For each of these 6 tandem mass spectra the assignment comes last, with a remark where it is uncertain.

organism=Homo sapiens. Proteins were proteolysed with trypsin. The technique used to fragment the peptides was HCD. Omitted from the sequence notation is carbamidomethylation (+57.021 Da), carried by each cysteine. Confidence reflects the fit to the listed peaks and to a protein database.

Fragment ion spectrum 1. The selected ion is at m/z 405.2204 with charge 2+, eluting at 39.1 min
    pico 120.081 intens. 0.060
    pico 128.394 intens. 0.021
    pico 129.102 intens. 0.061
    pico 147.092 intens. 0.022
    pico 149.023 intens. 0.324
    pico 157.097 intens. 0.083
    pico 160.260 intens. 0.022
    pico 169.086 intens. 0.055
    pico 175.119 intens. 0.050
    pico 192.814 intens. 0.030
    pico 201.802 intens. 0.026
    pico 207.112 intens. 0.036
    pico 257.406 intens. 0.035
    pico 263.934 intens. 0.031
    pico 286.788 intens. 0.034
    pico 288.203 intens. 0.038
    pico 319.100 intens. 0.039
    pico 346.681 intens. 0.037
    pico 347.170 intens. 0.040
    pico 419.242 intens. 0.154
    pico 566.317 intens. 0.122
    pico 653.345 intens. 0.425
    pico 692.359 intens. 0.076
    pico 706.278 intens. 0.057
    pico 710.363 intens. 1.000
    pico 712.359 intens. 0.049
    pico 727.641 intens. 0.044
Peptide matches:
#1 VGSFMIR (very strong)
Interpreted peaks:
| m/z | ion |
|---|---|
| 120.081 | immonium F |
| 129.102 | a2 |
| 157.097 | b2 |
| 175.119 | y1 |
| 288.203 | y2 |
| 346.681 | y6-H2O(2+) |
| 347.170 | y6-NH3(2+) |
| 419.242 | y3 |
| 566.317 | y4 |
| 653.345 | y5 |
| 692.359 | y6-H2O |
| 710.363 | y6 |

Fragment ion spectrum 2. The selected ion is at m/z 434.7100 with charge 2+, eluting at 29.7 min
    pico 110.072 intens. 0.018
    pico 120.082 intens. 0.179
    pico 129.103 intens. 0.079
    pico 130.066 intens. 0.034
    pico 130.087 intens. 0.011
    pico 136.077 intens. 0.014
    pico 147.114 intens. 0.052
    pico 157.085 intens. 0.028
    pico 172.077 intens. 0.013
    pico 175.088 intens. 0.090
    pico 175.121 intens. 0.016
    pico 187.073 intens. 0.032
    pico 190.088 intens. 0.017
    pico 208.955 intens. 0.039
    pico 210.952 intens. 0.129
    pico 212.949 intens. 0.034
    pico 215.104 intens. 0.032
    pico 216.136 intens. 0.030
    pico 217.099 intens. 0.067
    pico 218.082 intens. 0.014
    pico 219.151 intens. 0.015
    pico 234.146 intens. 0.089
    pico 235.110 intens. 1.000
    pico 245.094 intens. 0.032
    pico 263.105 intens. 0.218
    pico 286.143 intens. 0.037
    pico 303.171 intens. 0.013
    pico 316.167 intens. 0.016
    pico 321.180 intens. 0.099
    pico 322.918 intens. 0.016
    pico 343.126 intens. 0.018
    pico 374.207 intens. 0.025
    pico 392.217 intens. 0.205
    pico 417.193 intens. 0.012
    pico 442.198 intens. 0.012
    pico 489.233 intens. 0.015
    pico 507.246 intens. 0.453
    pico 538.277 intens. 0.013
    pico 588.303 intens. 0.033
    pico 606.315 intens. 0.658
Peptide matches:
#1 DFVN(+0.98)ASSK (very strong)
Interpreted peaks:
| m/z | ion |
|---|---|
| 120.082 | immonium F |
| 129.103 | y1-H2O |
| 130.087 | y1-NH3 |
| 147.114 | y1 |
| 187.073 | int(N(+0.98)A) |
| 215.104 | int(VN(+0.98)) |
| 216.136 | y2-H2O |
| 234.146 | y2 |
| 235.110 | a2 |
| 245.094 | b2-H2O |
| 263.105 | b2 |
| 286.143 | int(VN(+0.98)A) |
| 303.171 | y3-H2O |
| 321.180 | y3 |
| 374.207 | y4-H2O |
| 392.217 | y4 |
| 489.233 | y5-H2O |
| 507.246 | y5 |
| 588.303 | y6-H2O |
| 606.315 | y6 |

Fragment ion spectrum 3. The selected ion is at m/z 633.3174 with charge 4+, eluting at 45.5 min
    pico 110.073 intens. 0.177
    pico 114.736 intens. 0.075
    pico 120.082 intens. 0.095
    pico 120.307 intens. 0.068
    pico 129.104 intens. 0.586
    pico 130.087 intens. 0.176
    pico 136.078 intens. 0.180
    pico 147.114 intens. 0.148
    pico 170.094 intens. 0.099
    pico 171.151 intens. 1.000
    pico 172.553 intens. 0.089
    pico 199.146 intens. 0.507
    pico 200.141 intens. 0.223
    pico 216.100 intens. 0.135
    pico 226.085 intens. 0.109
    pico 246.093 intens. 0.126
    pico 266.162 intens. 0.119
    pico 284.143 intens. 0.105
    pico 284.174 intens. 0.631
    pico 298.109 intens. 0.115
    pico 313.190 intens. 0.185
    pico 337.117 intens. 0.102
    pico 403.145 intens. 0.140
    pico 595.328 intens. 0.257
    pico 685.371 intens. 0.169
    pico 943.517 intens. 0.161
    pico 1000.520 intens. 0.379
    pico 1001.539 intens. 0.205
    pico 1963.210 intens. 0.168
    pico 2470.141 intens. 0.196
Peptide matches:
#1 VVNMNQQSDTADLLGGYKPVDHK with an M+1 precursor (strong)
Interpreted peaks:
| m/z | ion |
|---|---|
| 110.073 | immonium H |
| 129.104 | y1-H2O |
| 130.087 | y1-NH3 |
| 136.078 | immonium Y |
| 147.114 | y1 |
| 171.151 | a2 |
| 199.146 | b2 |
| 216.100 | int(QS) |
| 246.093 | int(NM) |
| 266.162 | y2-H2O |
| 284.174 | y2 |
| 313.190 | b3 |
| 595.328 | y5 |
| 1000.520 | y9 |

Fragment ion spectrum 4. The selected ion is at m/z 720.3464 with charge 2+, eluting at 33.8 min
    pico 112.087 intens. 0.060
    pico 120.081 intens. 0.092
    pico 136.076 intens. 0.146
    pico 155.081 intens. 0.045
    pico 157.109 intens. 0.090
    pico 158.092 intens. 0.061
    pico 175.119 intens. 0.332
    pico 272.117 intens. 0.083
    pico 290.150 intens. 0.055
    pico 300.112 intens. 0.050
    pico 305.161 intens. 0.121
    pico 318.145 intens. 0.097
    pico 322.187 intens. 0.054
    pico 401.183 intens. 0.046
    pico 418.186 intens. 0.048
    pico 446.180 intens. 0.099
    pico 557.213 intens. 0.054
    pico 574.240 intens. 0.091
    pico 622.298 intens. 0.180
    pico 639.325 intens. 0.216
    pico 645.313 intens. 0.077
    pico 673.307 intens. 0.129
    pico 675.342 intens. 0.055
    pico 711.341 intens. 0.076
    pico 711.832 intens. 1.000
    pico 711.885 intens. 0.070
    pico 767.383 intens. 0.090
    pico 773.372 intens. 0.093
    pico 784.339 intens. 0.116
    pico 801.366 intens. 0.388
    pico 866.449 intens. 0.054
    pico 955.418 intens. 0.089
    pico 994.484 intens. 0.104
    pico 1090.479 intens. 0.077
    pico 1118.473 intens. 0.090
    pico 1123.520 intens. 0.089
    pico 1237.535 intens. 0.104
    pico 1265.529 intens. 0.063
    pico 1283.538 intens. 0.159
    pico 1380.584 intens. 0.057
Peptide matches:
#1 RCEQVQPGYFR (very strong)
Interpreted peaks:
| m/z | ion |
|---|---|
| 112.087 | immonium R-NH3 |
| 120.081 | immonium F |
| 136.076 | immonium Y |
| 155.081 | int(PG) |
| 157.109 | y1-H2O |
| 158.092 | y1-NH3 |
| 175.119 | y1 |
| 300.112 | b2-NH3 |
| 305.161 | y2-NH3 |
| 318.145 | int(PGY) |
| 322.187 | y2 |
| 401.183 | b6(2+) |
| 418.186 | a3 |
| 446.180 | b3 |
| 557.213 | b4-NH3 |
| 574.240 | b4 |
| 622.298 | y5-NH3 |
| 639.325 | y5 |
| 645.313 | a5 |
| 673.307 | b5 |
| 711.341 | p-H2O(2+) |
| 711.832 | p-NH3(2+) |
| 767.383 | y6 |
| 773.372 | a6 |
| 784.339 | b6-NH3 |
| 801.366 | b6 |
| 866.449 | y7 |

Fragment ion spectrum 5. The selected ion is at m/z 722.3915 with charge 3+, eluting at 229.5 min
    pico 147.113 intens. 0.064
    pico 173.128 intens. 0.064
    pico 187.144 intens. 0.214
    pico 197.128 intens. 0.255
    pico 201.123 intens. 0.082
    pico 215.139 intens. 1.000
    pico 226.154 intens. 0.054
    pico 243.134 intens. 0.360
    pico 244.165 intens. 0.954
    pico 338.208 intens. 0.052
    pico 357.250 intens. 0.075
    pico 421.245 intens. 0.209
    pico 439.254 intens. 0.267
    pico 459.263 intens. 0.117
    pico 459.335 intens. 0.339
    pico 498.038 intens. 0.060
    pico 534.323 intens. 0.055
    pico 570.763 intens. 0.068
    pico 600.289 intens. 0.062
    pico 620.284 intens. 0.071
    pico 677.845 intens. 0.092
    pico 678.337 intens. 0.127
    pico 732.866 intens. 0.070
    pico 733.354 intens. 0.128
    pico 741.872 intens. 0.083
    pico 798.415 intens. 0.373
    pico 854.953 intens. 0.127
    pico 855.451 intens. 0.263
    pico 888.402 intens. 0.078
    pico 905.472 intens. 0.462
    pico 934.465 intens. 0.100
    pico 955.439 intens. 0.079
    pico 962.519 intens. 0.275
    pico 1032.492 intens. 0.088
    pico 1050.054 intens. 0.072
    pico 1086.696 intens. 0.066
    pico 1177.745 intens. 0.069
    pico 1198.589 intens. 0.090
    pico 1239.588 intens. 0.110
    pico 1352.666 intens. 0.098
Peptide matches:
#1 EILTLLQGVHQ(+0.98)GAGFQDIPK (weak)
#2 EILTLLQGVHQGAGFQ(+0.98)DIPK (weak)
Same sequence; the site is what is uncertain.
Interpreted peaks (best match):
| m/z | ion |
|---|---|
| 147.113 | y1 |
| 215.139 | a2 |
| 226.154 | y2-H2O |
| 243.134 | b2 |
| 244.165 | y2 |
| 338.208 | b3-H2O |
| 357.250 | y3 |
| 439.254 | b4-H2O |
| 677.845 | y13(2+) |
| 732.866 | y14-H2O(2+) |
| 733.354 | y14-NH3(2+) |
| 741.872 | y14(2+) |
| 798.415 | y15(2+) |
| 854.953 | y16(2+) |
| 905.472 | y17(2+) |
| 1198.589 | y11 |

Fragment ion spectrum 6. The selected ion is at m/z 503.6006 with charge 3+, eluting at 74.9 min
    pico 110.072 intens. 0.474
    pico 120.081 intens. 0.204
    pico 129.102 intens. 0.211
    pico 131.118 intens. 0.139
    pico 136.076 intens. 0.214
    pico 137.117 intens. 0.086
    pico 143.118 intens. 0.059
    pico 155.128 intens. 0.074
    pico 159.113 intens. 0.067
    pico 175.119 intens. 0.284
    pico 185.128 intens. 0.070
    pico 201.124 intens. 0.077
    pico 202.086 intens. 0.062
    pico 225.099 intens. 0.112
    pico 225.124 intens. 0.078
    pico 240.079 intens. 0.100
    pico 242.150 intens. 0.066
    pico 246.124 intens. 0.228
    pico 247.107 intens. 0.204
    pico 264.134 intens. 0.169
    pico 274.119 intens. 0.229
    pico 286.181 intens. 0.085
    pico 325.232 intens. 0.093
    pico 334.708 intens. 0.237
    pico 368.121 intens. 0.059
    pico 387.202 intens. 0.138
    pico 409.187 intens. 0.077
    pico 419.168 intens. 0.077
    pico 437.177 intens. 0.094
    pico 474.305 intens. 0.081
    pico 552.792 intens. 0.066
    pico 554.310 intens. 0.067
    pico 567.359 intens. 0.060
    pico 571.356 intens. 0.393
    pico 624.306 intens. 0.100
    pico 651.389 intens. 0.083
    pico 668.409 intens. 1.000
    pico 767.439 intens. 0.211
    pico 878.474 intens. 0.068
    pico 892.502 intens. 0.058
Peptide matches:
#1 QYLPN(+0.98)SHPPTVVR (very strong)
Interpreted peaks:
| m/z | ion |
|---|---|
| 110.072 | immonium H |
| 136.076 | immonium Y |
| 175.119 | y1 |
| 201.124 | int(TV) |
| 225.099 | int(SH) |
| 264.134 | a2 |
| 274.119 | b2-H2O |
| 286.181 | y5(2+) |
| 334.708 | y6(2+) |
| 387.202 | b3-H2O |
| 437.177 | int(PN(+0.98)SH) |
| 474.305 | y4 |
| 552.792 | y10(2+) |
| 571.356 | y5 |
| 651.389 | y6-NH3 |
| 668.409 | y6 |
| 892.502 | y8 |